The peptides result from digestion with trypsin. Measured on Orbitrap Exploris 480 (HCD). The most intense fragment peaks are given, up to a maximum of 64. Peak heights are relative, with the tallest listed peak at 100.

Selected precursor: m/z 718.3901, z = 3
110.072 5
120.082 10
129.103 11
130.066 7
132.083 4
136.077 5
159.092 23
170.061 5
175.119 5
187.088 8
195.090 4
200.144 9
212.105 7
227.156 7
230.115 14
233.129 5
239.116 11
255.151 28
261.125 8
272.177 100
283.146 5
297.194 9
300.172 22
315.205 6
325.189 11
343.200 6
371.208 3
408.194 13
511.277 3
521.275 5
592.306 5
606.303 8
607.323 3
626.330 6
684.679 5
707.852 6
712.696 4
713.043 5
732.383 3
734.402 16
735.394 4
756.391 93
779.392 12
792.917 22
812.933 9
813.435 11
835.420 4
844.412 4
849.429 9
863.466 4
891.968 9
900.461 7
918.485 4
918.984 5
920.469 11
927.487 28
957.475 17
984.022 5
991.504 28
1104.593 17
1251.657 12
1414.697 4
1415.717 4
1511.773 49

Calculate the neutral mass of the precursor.
2152.148 Da, from (m/z − 1.00728) × 3.

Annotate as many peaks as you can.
[(175.119, "y_1"), (606.303, "y_6"), (734.402, "y_7"), (849.429, "y_8"), (920.469, "y_9"), (991.504, "y_10"), (1104.593, "y_11"), (1251.657, "y_12"), (626.330, "y_12(2+)"), (1511.773, "y_14"), (756.391, "y_14(2+)"), (812.933, "y_15(2+)"), (863.466, "y_16(2+)"), (891.968, "y_17(2+)"), (927.487, "y_18(2+)"), (984.022, "y_19(2+)"), (300.172, "b_2"), (371.208, "b_3"), (918.485, "y_18-H2O(2+)"), (918.984, "y_18-NH3(2+)"), (272.177, "a_2"), (212.105, "internal AGT-H2O"), (230.115, "internal AGT"), (233.129, "internal PY-CO"), (261.125, "internal PY"), (343.200, "internal IAGT"), (408.194, "internal PYF"), (521.275, "internal IPYF"), (120.082, "immonium F"), (136.077, "immonium Y"), (159.092, "immonium W"), (813.435, "y_15(2+)+i")]

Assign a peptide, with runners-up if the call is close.
1. WIAGTIPYFIAADKGGMVSR | 0.90

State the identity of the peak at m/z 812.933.
The peak at m/z 812.933 comes from y_15(2+), that is, the last 15 residues (IPYFIAADKGGMVSR), charge 2+.